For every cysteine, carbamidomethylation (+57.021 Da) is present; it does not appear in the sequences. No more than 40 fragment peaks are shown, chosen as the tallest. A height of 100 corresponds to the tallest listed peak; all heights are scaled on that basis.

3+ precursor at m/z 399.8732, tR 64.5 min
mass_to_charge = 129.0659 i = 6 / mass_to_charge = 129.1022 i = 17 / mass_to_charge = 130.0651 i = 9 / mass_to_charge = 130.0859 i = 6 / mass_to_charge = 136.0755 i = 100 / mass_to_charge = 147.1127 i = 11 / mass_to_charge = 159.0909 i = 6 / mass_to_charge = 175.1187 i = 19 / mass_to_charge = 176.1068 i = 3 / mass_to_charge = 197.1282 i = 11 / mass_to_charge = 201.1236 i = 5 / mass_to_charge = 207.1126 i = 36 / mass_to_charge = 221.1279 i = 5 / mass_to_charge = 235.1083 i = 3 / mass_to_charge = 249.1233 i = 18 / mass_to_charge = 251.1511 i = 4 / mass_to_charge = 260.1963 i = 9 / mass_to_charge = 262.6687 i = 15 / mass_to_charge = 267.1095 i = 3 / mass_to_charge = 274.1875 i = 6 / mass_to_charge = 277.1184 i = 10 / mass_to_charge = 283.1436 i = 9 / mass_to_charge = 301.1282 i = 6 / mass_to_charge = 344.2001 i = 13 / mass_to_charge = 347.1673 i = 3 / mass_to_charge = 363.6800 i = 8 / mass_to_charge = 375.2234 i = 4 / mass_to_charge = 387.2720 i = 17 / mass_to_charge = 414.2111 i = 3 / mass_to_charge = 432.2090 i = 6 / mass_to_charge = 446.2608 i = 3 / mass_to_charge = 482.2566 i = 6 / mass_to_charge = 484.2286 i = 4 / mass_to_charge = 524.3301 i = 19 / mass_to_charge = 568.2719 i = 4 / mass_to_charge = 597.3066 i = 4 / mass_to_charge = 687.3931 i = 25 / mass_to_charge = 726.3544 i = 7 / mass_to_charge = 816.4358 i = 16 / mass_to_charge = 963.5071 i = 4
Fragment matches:
175.1187: y1
274.1875: y2
387.2720: y3
524.3301: y4
262.6687: y4^2
687.3931: y5
344.2001: y5^2
816.4358: y6
963.5071: y7
482.2566: y7^2
235.1083: b2
207.1126: a2
249.1233: int. FE-CO
251.1511: int. HL
277.1184: int. FE
301.1282: int. YH
414.2111: int. YHL
136.0755: Imm-Y
Top candidate: AYFEYHLVR, 99%
PTMs: none
Formula: C58H80N14O14
Precursor mass error: -0.1 ppm
Share of listed intensity explained: 69%
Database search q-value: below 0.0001
Species: Cupriavidus metallidurans

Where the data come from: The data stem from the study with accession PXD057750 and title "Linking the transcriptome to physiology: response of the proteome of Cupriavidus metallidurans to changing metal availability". The specimen is from Cupriavidus metallidurans CH34. Conditions of this sample: medium: Tris-buffered mineral salt medium with sodium gluconate. Proteolysis was carried out with trypsin. Instrument and fragmentation method: Orbitrap Exploris 480, HCD.